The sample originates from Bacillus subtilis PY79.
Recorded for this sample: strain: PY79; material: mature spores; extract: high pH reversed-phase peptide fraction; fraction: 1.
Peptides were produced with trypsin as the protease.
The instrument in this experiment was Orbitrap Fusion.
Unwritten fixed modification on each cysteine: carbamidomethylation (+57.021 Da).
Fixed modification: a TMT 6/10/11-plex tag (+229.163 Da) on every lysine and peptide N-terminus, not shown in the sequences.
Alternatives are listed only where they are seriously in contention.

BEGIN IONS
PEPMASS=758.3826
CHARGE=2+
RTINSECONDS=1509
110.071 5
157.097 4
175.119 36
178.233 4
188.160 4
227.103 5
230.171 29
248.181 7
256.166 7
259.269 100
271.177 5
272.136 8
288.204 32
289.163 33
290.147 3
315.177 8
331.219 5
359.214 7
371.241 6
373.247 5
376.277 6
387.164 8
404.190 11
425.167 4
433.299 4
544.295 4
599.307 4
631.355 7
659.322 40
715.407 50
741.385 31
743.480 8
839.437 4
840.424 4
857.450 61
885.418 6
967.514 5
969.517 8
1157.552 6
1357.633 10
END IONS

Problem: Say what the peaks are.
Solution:
- y(8), 857.450
- b(5), 659.322
- y(1), 175.119
- y(2), 288.204
- whole tag, 230.171
- y(6), 631.355
- b(1), 359.214
- y(12), 1157.552
- b(7), 885.418
- y(2)-NH3, 271.177
- a(1), 331.219
- y(8)-H2O, 839.437
- y(8)-NH3, 840.424
- b(4), 544.295

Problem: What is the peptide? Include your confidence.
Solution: EGGADPEANSALR 99%

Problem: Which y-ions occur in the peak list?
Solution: y1, y2, y6, y8 and y12.

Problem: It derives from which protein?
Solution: Probable transcriptional regulatory protein YrbC (yrbC, P94447), residues 38 to 50.

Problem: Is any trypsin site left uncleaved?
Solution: There are none.

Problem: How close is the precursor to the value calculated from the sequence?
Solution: -1.4 ppm, based on a calculated m/z of 758.3837.